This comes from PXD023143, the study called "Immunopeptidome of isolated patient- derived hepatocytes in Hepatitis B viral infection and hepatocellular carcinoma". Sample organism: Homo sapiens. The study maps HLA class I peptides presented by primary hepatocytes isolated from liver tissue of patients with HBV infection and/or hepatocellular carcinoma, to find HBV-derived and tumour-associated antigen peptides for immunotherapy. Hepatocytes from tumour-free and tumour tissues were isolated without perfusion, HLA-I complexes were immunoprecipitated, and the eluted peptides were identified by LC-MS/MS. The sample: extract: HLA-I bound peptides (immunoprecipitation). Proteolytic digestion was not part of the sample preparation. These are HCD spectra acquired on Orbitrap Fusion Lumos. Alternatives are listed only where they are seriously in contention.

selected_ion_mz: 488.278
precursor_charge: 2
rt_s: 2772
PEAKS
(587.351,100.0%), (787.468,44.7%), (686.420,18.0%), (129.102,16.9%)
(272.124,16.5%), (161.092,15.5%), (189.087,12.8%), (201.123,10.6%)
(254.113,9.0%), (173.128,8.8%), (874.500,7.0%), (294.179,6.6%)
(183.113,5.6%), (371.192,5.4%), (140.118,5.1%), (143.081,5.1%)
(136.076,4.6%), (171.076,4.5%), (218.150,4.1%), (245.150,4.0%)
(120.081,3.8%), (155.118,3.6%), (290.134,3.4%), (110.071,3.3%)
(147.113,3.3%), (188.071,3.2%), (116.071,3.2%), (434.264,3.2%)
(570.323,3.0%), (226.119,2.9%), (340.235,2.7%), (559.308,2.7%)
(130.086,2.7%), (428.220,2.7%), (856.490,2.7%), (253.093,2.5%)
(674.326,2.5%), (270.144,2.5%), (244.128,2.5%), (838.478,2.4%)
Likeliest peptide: TSTVPRITT
How sure: almost certain
Competing matches: none
Mods: none
Molecular formula: C41H74N12O15
Theoretical neutral mass: 974.5397 Da
Explained intensity: 74%
Backbone bonds with an ion: 5 of 8
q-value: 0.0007
Protein: Electron transfer flavoprotein-ubiquinone oxidoreductase, mitochondrial (ETFDH, Q16134)
Protein's organism: Homo sapiens
Measured neutral mass: 974.541 Da
Order not shown by the fragments: P5-T8
Ion assignments: 161.092 -> a2; 171.076 -> b2-H2O; 173.128 -> internal TV-CO; 183.113 -> internal TV-H2O; 189.087 -> b2; 201.123 -> internal TV; 272.124 -> b3-H2O; 290.134 -> b3; 294.179 -> y5++; 371.192 -> b4-H2O; 570.323 -> y5-NH3; 587.351 -> y5; 686.420 -> y6; 787.468 -> y7; 838.478 -> b8-H2O; 856.490 -> b8; 874.500 -> y8